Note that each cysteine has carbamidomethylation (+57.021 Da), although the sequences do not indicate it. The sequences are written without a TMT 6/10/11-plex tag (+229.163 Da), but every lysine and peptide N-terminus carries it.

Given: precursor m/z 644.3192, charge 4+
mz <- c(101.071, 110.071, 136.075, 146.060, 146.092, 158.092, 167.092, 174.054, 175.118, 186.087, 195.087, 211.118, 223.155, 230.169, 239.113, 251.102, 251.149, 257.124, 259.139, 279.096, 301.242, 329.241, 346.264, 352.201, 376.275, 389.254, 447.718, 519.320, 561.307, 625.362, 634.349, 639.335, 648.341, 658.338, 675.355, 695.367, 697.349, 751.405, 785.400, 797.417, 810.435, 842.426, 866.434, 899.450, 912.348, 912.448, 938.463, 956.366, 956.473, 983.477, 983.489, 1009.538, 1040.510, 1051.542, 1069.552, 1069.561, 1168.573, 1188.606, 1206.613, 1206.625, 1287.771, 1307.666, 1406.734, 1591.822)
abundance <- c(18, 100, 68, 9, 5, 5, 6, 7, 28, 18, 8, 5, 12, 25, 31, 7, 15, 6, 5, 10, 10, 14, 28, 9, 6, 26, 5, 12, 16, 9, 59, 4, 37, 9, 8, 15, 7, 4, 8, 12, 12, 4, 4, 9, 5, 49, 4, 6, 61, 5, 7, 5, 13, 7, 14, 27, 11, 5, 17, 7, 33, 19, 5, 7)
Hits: {"VW(kyn)DYDAGQVTHLGGGHSGDITR": "90%"}
PTMs: oxidation to kynurenine on W2; Calculated mass: 2573.2462 Da; Share of listed intensity explained: 66%; Source protein: Cilia- and flagella-associated protein 52 (NEMVEDRAFT_v1g84810, A7RKM0); Protein positions: 572-593; Taxon: Nematostella vectensis; Measured neutral mass: 2573.248 Da
What each peak is: 175.12: y1 +R | 389.25: y3 +IT | 561.31: y5 +GD | 648.34: y6 +S | 785.40: y7 +H | 842.43: y8 +G | 899.45: y9 +G | 956.47: y10 +G | 1069.55: y11 +L | 1206.61: y12 +H | 1307.67: y13 +T | 1406.73: y14 +V | 1591.82: y16 +GQ | 329.24: b1 +V | 519.32: b2 +W(kyn) | 634.35: b3 +D | 797.42: b4 +Y | 912.45: b5 +D | 983.48: b6 +A | 1040.51: b7 +G | 1168.57: b8 +Q | 158.09: y1-NH3 | 259.14: y2-NH3 | 938.46: y10-H2O | 1051.54: y11-H2O | 1188.61: y12-H2O | 695.37: y14-NH3(2+) | 301.24: a1 | 352.20: THL internal | 101.07: Imm-Q | 110.07: Imm-H | 136.08: Imm-Y

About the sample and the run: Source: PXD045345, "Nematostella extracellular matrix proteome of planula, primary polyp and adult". The specimen is from Nematostella vectensis. The sample: material: decellularized mesoglea (extracellular matrix). The proteins underwent trypsin digestion. The instrument in this experiment was Q Exactive.